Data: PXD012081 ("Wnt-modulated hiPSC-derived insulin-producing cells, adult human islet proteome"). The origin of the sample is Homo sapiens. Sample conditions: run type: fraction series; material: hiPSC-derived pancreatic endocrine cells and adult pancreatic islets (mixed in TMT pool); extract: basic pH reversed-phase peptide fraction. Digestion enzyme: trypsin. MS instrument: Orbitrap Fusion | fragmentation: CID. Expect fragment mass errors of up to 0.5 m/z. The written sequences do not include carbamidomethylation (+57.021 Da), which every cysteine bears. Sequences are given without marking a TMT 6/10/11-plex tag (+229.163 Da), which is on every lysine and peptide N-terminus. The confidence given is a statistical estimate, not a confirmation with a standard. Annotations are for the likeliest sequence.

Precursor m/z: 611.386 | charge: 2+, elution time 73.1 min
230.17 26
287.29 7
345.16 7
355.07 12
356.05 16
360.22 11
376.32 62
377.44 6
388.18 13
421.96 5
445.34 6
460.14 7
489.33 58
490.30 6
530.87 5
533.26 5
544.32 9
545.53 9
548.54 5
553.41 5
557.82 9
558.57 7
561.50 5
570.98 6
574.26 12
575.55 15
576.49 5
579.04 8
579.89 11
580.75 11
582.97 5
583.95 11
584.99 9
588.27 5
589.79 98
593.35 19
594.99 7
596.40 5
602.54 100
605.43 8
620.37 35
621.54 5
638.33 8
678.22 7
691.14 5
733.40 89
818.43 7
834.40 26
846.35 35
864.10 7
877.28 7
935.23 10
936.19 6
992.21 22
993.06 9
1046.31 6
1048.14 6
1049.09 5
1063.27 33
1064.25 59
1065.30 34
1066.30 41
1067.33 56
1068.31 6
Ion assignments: 287.29 b1 | 360.22 a2 | 376.32 y1 | 377.44 y1 isotope | 388.18 b2 | 489.33 y2 or b3 | 574.26 a4 | 602.54 prec-H2O++ | 620.37 y3 | 621.54 y3 isotope | 733.40 y4 or b5 | 818.43 a6 | 834.40 y5 | 846.35 b6
Likeliest peptide: GTTLMIK
Match confidence: near certain, 99%
Other possibilities: none found
Modifications: only the fixed ones
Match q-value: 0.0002
Protein: Trafficking protein particle complex subunit 5 (TRAPPC5, Q8IUR0)
Protein positions: 167-173
Order not shown by the fragments: T3-L4, M5-I6